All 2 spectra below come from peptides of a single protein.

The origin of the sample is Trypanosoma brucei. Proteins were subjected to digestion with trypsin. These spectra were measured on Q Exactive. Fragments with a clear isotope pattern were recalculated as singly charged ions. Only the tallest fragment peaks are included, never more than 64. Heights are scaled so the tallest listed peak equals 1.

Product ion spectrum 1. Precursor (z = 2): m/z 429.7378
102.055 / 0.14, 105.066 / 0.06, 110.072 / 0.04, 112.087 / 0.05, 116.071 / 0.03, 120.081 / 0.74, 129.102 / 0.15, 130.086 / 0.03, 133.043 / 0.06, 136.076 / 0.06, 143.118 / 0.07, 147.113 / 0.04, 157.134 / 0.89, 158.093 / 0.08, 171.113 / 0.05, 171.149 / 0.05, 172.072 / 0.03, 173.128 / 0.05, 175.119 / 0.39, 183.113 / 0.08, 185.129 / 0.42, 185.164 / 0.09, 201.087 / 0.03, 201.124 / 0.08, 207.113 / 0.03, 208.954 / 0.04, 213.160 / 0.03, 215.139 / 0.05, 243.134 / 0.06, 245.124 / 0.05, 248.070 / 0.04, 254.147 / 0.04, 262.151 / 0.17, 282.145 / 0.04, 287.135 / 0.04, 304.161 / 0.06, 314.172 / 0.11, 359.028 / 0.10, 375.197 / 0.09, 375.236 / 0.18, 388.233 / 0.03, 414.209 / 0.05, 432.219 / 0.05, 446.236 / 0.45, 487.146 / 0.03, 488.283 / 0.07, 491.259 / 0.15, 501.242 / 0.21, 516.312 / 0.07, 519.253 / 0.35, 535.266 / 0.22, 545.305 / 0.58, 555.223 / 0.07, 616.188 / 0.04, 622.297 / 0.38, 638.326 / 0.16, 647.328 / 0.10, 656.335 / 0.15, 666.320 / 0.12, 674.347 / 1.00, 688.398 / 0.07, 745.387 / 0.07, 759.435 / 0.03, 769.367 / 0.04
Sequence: ALEVAAER (0.99)
Interpreted peaks: 175.119 y1 +R; 304.161 y2 +E; 375.197 y3 +A; 446.236 y4 +A; 545.305 y5 +V; 674.347 y6 +E; 185.129 b2 +AL; 314.172 b3 +E; 158.093 y1-17; 287.135 y2-17; 656.335 y6-18; 157.134 a2; 143.118 internal VA-28; 171.113 internal VA; 201.087 internal AE; 215.139 internal LE-28; 243.134 internal LE; 102.055 imm E; 112.087 imm R-17

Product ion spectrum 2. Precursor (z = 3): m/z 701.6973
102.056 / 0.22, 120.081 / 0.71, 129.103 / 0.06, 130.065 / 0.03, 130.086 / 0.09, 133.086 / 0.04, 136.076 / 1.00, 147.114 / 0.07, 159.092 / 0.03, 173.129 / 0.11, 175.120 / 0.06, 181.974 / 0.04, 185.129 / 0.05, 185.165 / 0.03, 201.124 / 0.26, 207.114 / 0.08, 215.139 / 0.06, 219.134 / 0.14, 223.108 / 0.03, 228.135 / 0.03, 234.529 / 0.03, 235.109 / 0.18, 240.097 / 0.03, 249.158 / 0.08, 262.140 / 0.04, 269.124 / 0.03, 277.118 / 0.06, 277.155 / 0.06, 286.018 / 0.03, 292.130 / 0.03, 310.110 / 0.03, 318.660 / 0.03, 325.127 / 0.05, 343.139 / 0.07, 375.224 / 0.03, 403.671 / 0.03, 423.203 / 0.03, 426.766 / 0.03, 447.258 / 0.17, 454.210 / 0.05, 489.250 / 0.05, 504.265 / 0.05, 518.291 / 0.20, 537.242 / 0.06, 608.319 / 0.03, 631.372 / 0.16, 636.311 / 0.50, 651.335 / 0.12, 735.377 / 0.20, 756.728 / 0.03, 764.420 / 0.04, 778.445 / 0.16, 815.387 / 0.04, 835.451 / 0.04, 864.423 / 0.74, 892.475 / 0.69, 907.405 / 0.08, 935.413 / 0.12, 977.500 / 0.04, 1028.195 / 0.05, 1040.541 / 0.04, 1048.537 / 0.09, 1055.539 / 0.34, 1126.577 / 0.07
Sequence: HGDLNVVEIAYGALFELDK (0.99)
Interpreted peaks: 147.114 y1 +K; 262.140 y2 +D; 375.224 y3 +L; 504.265 y4 +E; 651.335 y5 +F; 764.420 y6 +L; 835.451 y7 +A; 892.475 y8 +G; 1055.539 y9 +Y; 1126.577 y10 +A; 310.110 b3 +HGD; 423.203 b4 +L; 537.242 b5 +N; 269.124 b5^2+; 636.311 b6 +V; 318.660 b6^2+; 735.377 b7 +V; 864.423 b8 +E; 977.500 b9 +I; 489.250 b9^2+; 1048.537 b10 +A; 129.103 y1-18; 130.086 y1-17; 608.319 a6; 185.129 internal IA; 207.114 internal AY-28; 228.135 internal LN; 235.109 internal AY; 277.118 internal FE; 292.130 internal AYG; 102.056 imm E; 120.081 imm F; 136.076 imm Y

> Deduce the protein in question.
Intraflagellar transport protein 80 (Tb10.61.1560, Q388A9).

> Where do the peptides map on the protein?
HGDLNVVEIAYGALFELDK (639-657), ALEVAAER (713-720).

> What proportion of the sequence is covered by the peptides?
They cover 27 of 782 residues (3%).